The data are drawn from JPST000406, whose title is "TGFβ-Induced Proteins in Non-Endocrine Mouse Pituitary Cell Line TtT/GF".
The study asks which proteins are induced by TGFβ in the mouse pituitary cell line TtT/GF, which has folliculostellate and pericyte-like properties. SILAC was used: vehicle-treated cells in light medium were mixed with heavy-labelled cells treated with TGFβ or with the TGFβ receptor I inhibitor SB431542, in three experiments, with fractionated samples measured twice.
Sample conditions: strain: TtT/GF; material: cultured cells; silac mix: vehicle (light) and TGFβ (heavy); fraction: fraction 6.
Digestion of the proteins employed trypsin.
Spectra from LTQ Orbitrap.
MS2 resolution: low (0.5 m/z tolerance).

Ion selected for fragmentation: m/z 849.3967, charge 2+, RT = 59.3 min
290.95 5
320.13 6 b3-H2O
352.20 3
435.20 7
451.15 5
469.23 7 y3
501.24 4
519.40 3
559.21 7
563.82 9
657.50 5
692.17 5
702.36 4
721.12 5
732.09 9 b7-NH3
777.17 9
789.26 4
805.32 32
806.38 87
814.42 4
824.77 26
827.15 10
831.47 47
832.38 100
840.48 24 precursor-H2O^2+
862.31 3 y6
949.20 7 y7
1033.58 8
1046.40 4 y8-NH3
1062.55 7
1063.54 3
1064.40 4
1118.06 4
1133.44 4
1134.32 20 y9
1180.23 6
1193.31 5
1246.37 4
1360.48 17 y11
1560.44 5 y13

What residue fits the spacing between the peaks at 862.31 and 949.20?
A difference of 86.89 is observed; it matches serine (S), residue mass 87.03.

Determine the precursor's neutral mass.
It comes to 1696.779 Da, via (m/z − 1.00728) × 2.

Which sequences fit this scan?
HAELIANSFMDQC(+57.02)R(+6.02), 99%

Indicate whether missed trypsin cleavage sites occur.
None were missed.

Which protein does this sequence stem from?
Ataxin-10 (Atxn10, P28658), residues 271 to 284.

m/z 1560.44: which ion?
m/z 1560.44 corresponds to y13, i.e. the last 13 residues (AELIANSFMDQCR), charge 1+.